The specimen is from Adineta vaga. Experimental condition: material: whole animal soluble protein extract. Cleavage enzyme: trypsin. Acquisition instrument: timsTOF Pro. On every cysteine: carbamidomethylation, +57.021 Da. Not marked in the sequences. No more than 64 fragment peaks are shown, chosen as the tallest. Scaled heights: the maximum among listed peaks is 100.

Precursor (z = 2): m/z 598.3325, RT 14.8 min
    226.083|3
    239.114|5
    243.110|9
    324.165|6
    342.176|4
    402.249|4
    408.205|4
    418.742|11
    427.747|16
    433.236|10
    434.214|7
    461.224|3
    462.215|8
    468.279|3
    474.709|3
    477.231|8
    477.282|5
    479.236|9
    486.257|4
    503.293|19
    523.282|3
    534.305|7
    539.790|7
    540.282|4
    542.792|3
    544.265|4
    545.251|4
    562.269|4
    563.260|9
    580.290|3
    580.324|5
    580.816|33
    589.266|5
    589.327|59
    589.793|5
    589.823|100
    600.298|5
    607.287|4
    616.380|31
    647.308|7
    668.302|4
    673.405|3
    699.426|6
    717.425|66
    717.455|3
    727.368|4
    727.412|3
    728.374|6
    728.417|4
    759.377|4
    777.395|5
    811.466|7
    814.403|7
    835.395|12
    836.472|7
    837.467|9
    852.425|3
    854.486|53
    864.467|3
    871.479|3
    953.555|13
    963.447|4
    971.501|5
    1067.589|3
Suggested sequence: QNVHTLTINR, 99%
Modifications: none | Elemental formula: C50H86N18O16 | Calculated monoisotopic mass: 1194.6469 Da | Precursor error: +2.9 ppm | Explained intensity: 70% | Bond coverage: 7 of 9 | Observed mass: 1194.650 Da | Order not fixed by the main ion series: I8-R10
Fragment assignments:
ion	m/z
parent-NH3++	589.823
y6	717.425
parent-H2O++	589.327
y7	854.486
y5	616.380
y4	503.293
y7++	427.747
y8	953.555
y7-H2O++	418.742
y7-NH3	837.467
b2	243.110
b4	479.236
b5-NH3	563.260
b4-NH3	462.215
y9++	534.305
y7-H2O	836.472
b3-H2O	324.165
y6-H2O	699.426
b7-NH3	777.395
y8++	477.282
internal-HT	239.114
b5-H2O	562.269
y3	402.249
b3	342.176
y9	1067.589
y8-H2O++	468.279
b5	580.290
b2-NH3	226.083
b4-H2O	461.224